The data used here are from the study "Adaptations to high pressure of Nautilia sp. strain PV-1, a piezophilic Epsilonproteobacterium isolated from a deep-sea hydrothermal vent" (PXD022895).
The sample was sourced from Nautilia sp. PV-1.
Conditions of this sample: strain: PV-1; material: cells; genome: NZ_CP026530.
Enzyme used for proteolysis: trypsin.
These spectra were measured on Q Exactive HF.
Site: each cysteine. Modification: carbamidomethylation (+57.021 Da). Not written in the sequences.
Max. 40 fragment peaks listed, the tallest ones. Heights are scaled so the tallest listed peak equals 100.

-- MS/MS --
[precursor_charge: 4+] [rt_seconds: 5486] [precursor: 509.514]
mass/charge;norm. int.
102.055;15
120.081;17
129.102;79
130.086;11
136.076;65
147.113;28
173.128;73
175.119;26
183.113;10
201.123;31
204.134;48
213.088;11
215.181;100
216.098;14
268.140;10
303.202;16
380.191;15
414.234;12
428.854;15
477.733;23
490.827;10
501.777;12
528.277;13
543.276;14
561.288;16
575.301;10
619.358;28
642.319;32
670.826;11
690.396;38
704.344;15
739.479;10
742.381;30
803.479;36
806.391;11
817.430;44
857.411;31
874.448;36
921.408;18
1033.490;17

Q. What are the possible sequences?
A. ERIENYDLKVDVEEVGK, confident, 99%

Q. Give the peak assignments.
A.
  147.11 y1
  204.13 y2
  303.20 y3
  561.29 y5
  874.45 y8
  501.78 y9++
  528.28 b4
  642.32 b5
  1033.49 b8
  129.10 y1-H2O
  130.09 y1-NH3
  414.23 y4-H2O
  543.28 y5-H2O
  268.14 b2-H2O
  102.06 a1
  136.08 imm Y